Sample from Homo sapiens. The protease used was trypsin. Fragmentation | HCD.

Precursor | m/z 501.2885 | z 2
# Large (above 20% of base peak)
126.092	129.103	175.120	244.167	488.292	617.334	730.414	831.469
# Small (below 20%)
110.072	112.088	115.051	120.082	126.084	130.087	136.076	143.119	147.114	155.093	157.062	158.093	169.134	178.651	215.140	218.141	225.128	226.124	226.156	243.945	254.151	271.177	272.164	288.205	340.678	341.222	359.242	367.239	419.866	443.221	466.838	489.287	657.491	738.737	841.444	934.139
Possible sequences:
* [+42.0106]-KTLEEAIR, probability 0.99
Modifications: acetylation on the N-terminus
Chemical formula: C43H76N12O15
Calculated monoisotopic mass: 1000.5553 Da
Precursor error: +7.1 ppm
Matched intensity: 56%
Backbone bonds with an ion: 7 of 7
Protein: Annexin A11 (ANXA11, P50995)
Position in protein: 320-327
Measured neutral mass: 1000.562 Da
Fragment matches: y1 at 175.120; y2 at 288.205; y3 at 359.242; y4 at 488.292; y5 at 617.334; y6 at 730.414; y7 at 831.469; b2 at 272.164; y1-17 at 158.093; y2-17 at 271.177; b2-18 at 254.151; b3-18 at 367.239; a1 at 143.119; a2 at 244.167; internal-TL at 215.140; internal-LEEA at 443.221; immonium R-17 at 112.088